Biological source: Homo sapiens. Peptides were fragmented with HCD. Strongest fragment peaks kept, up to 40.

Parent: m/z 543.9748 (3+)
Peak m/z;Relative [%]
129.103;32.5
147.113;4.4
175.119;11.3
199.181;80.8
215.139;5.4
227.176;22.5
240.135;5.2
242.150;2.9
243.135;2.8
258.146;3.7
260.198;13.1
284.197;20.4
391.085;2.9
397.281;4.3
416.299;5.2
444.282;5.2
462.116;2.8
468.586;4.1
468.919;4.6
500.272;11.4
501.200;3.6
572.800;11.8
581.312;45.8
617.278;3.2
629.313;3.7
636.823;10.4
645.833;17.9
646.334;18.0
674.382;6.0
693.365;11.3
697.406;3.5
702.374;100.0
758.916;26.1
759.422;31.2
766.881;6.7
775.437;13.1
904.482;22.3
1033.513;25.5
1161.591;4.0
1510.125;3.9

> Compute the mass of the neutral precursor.
1628.903 Da. Working: subtract the proton mass 1.00728 from the m/z, then multiply by 3.

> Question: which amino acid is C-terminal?
R (arginine).

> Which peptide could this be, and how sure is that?
IILEKEETEELKR - confident, 99%

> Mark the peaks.
y1 = 175.119, a2 = 199.181, int LE-CO = 215.139, b2 = 227.176, int EK-H2O = 240.135, int LE = 243.135, int EK = 258.146, y3 = 416.299, y11^3 = 468.586, y11^3 13C = 468.919, int LEKE = 500.272, y9-NH3^2 = 572.800, y9^2 = 581.312, y10-H2O^2 = 636.823, y10^2 = 645.833, y10^2 13C = 646.334, y5 = 674.382, y11-H2O^2 = 693.365, y11^2 = 702.374, y12^2 = 758.916, y12^2 13C = 759.422, y6 = 775.437, y7 = 904.482, y8 = 1033.513